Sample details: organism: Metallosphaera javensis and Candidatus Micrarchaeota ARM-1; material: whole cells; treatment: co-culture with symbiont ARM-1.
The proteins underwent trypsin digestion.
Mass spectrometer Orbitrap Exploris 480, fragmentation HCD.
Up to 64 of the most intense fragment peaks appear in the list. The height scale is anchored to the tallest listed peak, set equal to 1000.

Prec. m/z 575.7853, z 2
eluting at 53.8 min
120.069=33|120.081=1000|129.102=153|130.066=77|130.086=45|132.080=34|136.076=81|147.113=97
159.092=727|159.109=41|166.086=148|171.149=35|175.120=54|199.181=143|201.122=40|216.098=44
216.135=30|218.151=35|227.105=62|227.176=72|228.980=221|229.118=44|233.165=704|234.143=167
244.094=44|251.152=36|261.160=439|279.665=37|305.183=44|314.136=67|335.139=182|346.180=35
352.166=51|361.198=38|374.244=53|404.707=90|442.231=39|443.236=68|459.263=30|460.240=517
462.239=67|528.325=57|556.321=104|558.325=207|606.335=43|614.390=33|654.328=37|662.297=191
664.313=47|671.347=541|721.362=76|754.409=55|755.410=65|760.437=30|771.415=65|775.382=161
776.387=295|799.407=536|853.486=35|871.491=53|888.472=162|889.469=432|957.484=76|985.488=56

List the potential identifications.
{"RQTGLDQWF": "95%"}

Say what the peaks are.
120.08: immonium F | 159.09: immonium W | 166.09: y1 | 352.17: y2 | 443.24: b4 | 528.33: a5 | 556.32: b5 | 671.35: b6 | 771.42: a7 | 799.41: b7 | 957.48: a8 | 985.49: b8

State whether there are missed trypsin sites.
Uncut after R1; total 1.